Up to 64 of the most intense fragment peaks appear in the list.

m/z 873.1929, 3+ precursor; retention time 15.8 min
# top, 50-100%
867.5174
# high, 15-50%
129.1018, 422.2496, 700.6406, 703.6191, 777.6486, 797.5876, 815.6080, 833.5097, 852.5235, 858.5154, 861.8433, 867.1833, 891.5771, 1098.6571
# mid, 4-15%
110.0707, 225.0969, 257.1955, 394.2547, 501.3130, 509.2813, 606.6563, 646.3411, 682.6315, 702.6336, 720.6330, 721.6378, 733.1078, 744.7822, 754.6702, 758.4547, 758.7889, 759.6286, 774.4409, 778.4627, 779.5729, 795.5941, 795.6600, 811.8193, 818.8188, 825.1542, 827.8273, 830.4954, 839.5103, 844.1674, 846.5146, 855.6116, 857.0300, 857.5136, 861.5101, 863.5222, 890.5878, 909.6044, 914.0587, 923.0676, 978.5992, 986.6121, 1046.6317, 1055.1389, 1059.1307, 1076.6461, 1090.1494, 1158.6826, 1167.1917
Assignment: KGVHSHKKKKIRTSPTFRRPKT
Assignment confidence: 90%
Modified residues: none; Elemental formula: C116H201N41O28; Source protein: Large ribosomal subunit protein uL23 (RPL23A, P62750); Residues: 30-51; Protein's organism: Homo sapiens; Neutral mass: 2616.557 Da; Residues whose order the peaks leave open: G2-V3, K9-P15, T16-R18, R19-T22
Peaks accounted for: H immonium = 110.0707 | a3 = 257.1955 | a4 = 394.2547 | b4 = 422.2496 | y4 = 501.3130 | b5 = 509.2813 | b6 = 646.3411 | b7 = 774.4409 | y19^3 = 778.4627 | y21^3 = 830.4954 | b15^2 = 857.0300 | y14^2 = 858.5154 | parent-18^3 = 867.1833 | parent-17^3 = 867.5174 | y15-17^2 = 914.0587 | y16^2 = 986.6121 | y17-17^2 = 1046.6317 | y17^2 = 1055.1389 | b18^2 = 1059.1307 | y18-17^2 = 1090.1494 | y18^2 = 1098.6571 | y19-17^2 = 1158.6826 | y19^2 = 1167.1917

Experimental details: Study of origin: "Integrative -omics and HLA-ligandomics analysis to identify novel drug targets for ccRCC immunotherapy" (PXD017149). Material from Homo sapiens was analysed. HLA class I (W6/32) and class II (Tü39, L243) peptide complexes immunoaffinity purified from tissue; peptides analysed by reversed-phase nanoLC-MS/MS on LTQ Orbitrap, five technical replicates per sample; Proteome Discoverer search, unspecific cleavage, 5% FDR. The sample: material: tumor tissue; clinical group: clear cell renal cell carcinoma; extract: HLA class II peptides (Tü39 and L243 immunoprecipitation). These are peptides measured without any protease digest. The spectra come from LTQ Orbitrap, and fragmentation was by HCD.